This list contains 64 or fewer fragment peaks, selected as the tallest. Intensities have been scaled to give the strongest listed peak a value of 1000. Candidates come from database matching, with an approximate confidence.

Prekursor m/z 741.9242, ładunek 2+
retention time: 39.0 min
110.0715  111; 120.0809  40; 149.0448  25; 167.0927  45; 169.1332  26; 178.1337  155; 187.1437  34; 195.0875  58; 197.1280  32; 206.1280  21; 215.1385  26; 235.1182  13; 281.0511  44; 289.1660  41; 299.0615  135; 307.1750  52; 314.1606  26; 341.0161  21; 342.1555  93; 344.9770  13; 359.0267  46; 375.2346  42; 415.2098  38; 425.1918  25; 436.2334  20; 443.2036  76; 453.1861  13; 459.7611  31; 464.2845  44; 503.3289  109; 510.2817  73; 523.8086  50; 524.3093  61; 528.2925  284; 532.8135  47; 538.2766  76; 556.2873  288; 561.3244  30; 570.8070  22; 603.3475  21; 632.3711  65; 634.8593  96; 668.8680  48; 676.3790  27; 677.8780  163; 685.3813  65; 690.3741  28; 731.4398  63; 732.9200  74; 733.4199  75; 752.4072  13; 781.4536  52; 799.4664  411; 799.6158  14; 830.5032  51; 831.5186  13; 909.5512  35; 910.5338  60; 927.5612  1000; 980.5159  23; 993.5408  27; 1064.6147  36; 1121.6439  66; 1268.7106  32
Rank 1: ITFGHPVVESLRK (99%)
Modifications: none; Stretches of unproven order: S10-R12
Labelled peaks: 110.0715 imm(H), 120.0809 imm(F), 167.0927 internal GH-CO, 187.1437 a_2, 195.0875 internal GH, 197.1280 b_2-H2O, 215.1385 b_2, 235.1182 internal HP, 342.1555 internal FGH, 443.2036 internal TFGH, 464.2845 y_8(2+), 503.3289 y_4, 523.8086 y_9-H2O(2+), 524.3093 y_9-H2O(2+) iso1, 528.2925 a_5, 532.8135 y_9(2+), 538.2766 b_5-H2O, 556.2873 b_5, 561.3244 y_10(2+), 632.3711 y_5, 634.8593 y_11(2+), 668.8680 b_12(2+), 676.3790 y_12-H2O(2+), 685.3813 y_12(2+), 731.4398 y_6, 732.9200 parent-H2O(2+), 733.4199 parent-H2O(2+) iso1, 752.4072 b_7, 830.5032 y_7, 909.5512 y_8-H2O, 910.5338 y_8-NH3, 927.5612 y_8, 980.5159 b_9, 1064.6147 y_9, 1121.6439 y_10, 1268.7106 y_11

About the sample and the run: The sample originates from Homo sapiens. How were the ions fragmented? By HCD.